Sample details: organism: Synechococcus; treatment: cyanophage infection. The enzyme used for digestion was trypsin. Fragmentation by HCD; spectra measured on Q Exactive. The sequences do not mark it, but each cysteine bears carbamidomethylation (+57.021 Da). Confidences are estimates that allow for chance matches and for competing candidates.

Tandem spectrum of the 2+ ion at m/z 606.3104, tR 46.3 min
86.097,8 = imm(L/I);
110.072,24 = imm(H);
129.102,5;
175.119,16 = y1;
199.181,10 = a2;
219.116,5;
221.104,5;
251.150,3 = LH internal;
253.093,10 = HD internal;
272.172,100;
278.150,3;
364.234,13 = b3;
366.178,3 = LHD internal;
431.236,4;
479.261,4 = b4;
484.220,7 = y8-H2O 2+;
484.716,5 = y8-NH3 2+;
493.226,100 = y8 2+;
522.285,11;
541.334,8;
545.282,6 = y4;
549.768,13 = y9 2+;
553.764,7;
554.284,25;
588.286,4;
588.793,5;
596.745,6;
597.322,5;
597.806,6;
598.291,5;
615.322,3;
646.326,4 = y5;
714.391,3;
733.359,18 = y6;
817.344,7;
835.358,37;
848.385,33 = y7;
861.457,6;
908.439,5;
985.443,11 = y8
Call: LLHDSTQNQR
Est. probability: 0.99
Chemical formula: C49H82N18O18; Error: +0.7 ppm; Intensity explained: 52%; Precursor neutral mass: 1210.606 Da